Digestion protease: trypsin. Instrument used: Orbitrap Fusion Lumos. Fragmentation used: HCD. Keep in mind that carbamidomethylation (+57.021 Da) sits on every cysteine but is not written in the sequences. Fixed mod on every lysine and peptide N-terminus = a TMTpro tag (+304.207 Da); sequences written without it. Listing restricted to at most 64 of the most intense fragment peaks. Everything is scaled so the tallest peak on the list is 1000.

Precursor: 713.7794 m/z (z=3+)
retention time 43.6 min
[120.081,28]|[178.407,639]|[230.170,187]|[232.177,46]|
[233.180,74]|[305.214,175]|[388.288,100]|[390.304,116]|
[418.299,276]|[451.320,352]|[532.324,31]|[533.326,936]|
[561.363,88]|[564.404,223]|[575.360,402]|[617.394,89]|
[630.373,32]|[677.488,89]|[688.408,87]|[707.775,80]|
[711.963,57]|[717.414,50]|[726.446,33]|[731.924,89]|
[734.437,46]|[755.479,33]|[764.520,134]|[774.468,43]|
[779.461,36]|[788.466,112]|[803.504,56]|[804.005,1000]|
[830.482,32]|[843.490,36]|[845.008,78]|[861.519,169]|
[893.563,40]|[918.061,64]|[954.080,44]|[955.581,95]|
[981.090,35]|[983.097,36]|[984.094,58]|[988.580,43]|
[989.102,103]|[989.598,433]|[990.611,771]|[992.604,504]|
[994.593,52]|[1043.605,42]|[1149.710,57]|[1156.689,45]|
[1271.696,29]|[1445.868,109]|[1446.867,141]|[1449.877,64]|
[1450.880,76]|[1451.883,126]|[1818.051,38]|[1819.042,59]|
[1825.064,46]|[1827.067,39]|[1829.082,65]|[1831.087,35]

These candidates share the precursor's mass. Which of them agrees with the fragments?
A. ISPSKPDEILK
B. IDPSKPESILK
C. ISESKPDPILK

Selected: B, IDPSKPESILK.

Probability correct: 0.99
Annotation: 305.214 whole tag | 390.304 a1+ | 418.299 b1+ | 451.320 y1+ | 533.326 b2+ | 564.404 y2+ | 575.360 b5++ | 617.394 internal PSK | 630.373 b3+ | 677.488 y3+ | 688.408 b7++ | 707.775 parent-H2O+++ | 711.963 y7++ | 717.414 b4+ | 731.924 b8++ | 755.479 y8++ | 764.520 y4+ | 779.461 b9-H2O++ | 788.466 b9++ | 804.005 y9++ | 843.490 internal PSKPE | 845.008 b10++ | 861.519 y10++ | 893.563 y5+ | 990.611 y6+ | 1149.710 b5+